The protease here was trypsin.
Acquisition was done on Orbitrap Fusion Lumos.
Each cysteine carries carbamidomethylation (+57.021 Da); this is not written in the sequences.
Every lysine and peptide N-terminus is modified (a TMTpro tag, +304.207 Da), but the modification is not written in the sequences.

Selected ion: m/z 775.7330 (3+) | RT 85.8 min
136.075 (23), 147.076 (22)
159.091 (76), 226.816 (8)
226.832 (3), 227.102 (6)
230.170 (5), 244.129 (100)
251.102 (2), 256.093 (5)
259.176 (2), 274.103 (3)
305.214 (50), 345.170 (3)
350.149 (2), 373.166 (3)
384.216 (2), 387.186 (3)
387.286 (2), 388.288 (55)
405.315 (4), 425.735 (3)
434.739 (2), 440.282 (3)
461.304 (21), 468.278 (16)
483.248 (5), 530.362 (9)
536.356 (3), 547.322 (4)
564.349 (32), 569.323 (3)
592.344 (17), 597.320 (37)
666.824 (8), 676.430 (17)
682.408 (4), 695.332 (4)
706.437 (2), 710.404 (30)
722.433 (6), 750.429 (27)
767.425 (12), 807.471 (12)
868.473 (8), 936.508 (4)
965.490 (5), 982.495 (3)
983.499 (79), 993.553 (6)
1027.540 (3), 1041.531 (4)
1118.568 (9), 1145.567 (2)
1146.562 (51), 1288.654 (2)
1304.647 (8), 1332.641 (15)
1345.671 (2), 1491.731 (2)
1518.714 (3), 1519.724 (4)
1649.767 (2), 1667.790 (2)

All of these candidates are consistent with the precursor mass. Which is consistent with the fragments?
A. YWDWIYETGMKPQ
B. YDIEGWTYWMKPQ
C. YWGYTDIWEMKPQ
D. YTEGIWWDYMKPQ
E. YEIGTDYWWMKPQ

E
b and y ions matched: 8 for A, 10 for B, 9 for C, 10 for D and 16 for E.

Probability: 99%
Peaks accounted for:
- 136.08: immonium Y
- 147.08: y(1)
- 159.09: immonium W
- 227.10: y(2)-NH3
- 244.13: y(2)
- 256.09: internal GTD-H2O
- 274.10: internal GTD
- 305.21: tag ion
- 345.17: internal WW-CO
- 350.15: internal YW
- 373.17: internal WW
- 387.19: internal IGTD
- 440.28: a(1)
- 468.28: b(1)
- 530.36: internal KP
- 536.36: internal MK-CO
- 564.35: internal MK
- 569.32: a(2)
- 597.32: b(2)
- 676.43: y(3)
- 682.41: a(3)
- 710.40: b(3)
- 750.43: internal WMK
- 767.43: b(4)
- 807.47: y(4)
- 868.47: b(5)
- 936.51: internal WWMK
- 965.49: b(6)-H2O
- 983.50: b(6)
- 993.55: y(5)
- 1041.53: b(11)²⁺
- 1118.57: a(7)
- 1146.56: b(7)
- 1304.65: a(8)
- 1332.64: b(8)
- 1518.71: b(9)
- 1519.72: b(9) isotope
- 1649.77: b(10)